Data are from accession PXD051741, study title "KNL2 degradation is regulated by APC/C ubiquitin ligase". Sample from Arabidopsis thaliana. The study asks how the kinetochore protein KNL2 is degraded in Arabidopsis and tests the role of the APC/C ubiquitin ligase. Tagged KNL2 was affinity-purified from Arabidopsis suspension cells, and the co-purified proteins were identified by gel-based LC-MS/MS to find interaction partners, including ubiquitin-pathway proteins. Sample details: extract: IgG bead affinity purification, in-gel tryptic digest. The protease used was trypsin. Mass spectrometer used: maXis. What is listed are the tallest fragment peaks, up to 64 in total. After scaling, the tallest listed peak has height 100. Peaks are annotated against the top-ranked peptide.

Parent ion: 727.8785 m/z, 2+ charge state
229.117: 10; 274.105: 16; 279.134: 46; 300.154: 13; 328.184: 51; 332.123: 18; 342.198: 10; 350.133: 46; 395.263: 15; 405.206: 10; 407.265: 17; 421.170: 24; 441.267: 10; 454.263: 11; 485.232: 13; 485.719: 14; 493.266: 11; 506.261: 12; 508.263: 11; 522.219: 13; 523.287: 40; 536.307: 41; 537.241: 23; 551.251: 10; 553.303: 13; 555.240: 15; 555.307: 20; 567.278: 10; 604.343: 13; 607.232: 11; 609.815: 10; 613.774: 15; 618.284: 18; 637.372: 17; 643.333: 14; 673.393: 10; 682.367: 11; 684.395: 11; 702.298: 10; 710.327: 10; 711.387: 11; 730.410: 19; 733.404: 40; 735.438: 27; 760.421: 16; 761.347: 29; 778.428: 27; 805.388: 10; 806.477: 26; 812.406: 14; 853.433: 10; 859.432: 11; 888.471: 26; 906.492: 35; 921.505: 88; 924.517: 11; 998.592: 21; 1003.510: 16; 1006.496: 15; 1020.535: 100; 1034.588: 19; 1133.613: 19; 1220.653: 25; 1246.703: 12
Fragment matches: y4 at 523.287, y6 +VI at 735.438, y7 +A at 806.477, y8 +D at 921.505, y9 +I at 1034.588, y11 +DA at 1220.653, b3 +FSD at 350.133, b4 +A at 421.170, y4-NH3 at 506.261, b3-H2O at 332.123, int SDA at 274.105, int DAI at 300.154
ID: FSDAIDAVITQFK
ID confidence: near certain
Modified residues: none
Monoisotopic mass: 1453.7453 Da
Error: -2.0 ppm
Share of listed intensity explained: 27%
Bond coverage: 7 of 12
Residues whose order the peaks leave open: F1-S2, V8-I9, T10-K13